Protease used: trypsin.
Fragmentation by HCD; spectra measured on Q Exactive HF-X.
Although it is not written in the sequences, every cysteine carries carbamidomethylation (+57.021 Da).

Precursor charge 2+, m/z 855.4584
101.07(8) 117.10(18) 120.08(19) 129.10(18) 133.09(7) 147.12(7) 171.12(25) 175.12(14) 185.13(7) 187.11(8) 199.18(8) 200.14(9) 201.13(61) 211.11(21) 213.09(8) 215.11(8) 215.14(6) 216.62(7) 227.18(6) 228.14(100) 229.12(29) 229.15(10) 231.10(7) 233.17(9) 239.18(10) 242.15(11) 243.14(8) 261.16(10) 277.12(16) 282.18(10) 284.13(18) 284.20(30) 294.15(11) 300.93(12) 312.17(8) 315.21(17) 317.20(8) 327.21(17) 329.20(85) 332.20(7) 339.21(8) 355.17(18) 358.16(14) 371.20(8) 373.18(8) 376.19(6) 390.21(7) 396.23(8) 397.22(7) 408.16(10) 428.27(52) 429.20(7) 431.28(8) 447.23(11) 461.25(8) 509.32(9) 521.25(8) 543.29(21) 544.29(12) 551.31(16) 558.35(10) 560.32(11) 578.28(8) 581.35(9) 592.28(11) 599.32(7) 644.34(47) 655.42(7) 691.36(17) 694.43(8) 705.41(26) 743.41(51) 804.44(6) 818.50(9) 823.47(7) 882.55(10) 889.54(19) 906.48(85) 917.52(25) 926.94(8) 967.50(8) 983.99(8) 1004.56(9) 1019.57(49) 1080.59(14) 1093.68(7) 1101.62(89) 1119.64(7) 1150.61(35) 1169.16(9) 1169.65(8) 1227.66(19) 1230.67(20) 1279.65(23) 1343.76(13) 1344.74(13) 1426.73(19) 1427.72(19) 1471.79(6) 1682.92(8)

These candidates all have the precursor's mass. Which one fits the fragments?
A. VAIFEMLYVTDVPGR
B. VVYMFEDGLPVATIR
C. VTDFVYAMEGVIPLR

Answer: A (VAIFEMLYVTDVPGR). Matched b and y ions: 17 for A, 1 for B and 2 for C.

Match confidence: 99%
Peak labels: y1+ = 175.12, y3+ = 329.20, y4+ = 428.27, y5+ = 543.29, y6+ = 644.34, y7+ = 743.41, y8+ = 906.48, y9+ = 1019.57, y10+ = 1150.61, y11+ = 1279.65, y12+ = 1426.73, b2+ = 171.12, b3+ = 284.20, b5+ = 560.32, b6+ = 691.36, b7+ = 804.44, b8+ = 967.50, y3-NH3+ = 312.17, int AIF = 332.20, int IFE = 390.21, int AIFE = 461.25, int IFEM = 521.25, imm F = 120.08, y12+ iso1 = 1427.72
Probably mixed in: VQVSIIKNPLQIEPDALFQLAAR (3+, m/z 855.17): b2+ = 228.14, y3+ = 317.20, b3+ = 327.21, y7+ = 818.50, b8+ = 882.55, y8+ = 889.54, y9+ = 1004.56, y10+ = 1101.62, y11+ = 1230.67